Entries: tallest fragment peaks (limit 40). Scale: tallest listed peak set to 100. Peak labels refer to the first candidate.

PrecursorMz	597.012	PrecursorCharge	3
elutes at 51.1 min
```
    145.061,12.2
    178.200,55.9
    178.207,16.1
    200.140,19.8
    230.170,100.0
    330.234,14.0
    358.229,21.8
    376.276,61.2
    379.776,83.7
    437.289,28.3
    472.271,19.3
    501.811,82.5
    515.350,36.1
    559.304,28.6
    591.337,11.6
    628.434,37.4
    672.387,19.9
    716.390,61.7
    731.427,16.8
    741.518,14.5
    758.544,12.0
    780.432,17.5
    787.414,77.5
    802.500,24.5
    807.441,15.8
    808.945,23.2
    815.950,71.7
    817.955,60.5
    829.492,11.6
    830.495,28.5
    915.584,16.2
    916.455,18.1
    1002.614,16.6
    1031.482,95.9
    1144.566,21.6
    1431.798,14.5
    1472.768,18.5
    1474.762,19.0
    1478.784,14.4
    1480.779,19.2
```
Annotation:
y1: 376.276
y4: 758.544
y4++: 379.776
y5++: 437.289
y6: 1002.614
y6++: 501.811
y10: 1431.798
b1: 358.229
b2: 472.271
b3: 559.304
b4: 672.387
b5: 787.414
b6: 916.455
b7: 1031.482
b8: 1144.566
y2-NH3: 515.350
y3-NH3: 628.434
y4-NH3: 741.518
a1: 330.234
precursor-NH3+++: 591.337
intact tag: 230.170
Proposed peptide: (+229.16)-QNSLDEDLIRK(+229.16)
Match confidence: high, 99%
Other candidates: none
Calculated mass: 1788.0147 Da; Backbone bonds with an ion: 9 of 10

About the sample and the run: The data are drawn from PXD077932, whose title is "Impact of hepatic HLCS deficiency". Sample: Mus musculus. The sample: run type: fraction series; material: liver; genotype: Hlcs floxed; time: 24 h fasted; tmt mix: eGFP-injected control and iCre-injected Hlcs liver knockout; fraction: 14. The digest was prepared with trypsin. The peptide ions were fragmented by HCD; the mass spectrometer was Orbitrap Fusion Lumos.